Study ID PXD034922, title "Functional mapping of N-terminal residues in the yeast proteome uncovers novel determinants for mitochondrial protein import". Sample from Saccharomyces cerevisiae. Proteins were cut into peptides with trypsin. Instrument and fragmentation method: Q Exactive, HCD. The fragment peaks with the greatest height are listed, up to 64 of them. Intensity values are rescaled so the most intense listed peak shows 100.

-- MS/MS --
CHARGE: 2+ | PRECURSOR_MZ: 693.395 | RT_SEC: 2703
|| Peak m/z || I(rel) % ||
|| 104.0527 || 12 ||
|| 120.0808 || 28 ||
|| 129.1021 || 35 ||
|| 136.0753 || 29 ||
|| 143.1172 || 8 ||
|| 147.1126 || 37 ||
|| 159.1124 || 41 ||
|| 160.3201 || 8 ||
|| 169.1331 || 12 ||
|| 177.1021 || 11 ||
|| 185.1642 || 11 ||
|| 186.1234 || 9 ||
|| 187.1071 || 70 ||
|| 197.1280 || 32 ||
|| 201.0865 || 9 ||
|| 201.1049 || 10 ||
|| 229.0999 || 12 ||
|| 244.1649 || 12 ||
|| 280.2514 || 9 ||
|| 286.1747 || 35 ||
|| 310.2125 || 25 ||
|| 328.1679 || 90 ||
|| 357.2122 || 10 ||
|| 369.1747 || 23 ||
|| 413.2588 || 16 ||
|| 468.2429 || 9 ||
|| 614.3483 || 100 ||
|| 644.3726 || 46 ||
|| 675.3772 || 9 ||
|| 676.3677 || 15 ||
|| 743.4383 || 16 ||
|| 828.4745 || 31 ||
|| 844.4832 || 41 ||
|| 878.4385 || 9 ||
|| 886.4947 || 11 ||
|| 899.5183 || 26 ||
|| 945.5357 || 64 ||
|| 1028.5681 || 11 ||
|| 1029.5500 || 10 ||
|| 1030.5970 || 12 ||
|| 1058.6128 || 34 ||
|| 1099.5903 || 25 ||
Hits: {"MPVITTVGGAQAIK": "secure, 99%"}
Modified residues: none
Elemental formula: C61H108N16O18S
Matched intensity: 40%
Bonds covered: 7 of 13
Source protein: KH domain-containing protein YLL032C (YLL032C, Q07834)
Position in protein: 768-781
Protein's organism: Saccharomyces cerevisiae
Neutral mass: 1384.775 Da
Stretches of unproven order: M1-P2, G8-I13
Fragment matches: imm M = 104.0527 | y1-H2O = 129.1021 | y1 = 147.1126 | a2 = 201.1049 | b2 = 229.0999 | int(PVI) = 310.2125 | b3 = 328.1679 | y7 = 644.3726 | y8 = 743.4383 | y9 = 844.4832 | y10 = 945.5357 | y11 = 1058.6128